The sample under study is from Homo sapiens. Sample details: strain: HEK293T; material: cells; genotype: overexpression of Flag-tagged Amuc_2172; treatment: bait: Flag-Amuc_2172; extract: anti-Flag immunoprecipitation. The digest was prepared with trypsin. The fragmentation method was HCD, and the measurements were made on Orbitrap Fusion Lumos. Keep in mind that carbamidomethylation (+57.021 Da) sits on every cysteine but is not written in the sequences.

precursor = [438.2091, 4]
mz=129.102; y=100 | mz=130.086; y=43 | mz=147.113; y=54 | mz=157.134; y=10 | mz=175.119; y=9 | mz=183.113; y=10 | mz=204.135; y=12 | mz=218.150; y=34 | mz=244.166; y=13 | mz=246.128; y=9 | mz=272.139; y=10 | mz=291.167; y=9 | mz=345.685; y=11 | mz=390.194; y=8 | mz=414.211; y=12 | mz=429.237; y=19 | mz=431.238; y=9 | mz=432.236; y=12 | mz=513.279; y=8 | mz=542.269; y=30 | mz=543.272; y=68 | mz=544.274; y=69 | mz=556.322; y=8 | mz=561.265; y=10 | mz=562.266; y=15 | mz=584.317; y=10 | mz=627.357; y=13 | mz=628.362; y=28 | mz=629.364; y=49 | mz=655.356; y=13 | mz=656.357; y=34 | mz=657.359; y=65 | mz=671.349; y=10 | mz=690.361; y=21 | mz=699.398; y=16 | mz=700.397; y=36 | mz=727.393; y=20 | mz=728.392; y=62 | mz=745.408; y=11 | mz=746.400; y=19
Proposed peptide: KADSDSEDKGEESKPK
Match confidence: low
Measured neutral mass: 1748.807 Da
Matched peaks: y1-H2O+ = 129.10 | y1-NH3+ = 130.09 | y1+ = 147.11 | b2-NH3+ = 183.11 | y2+ = 244.17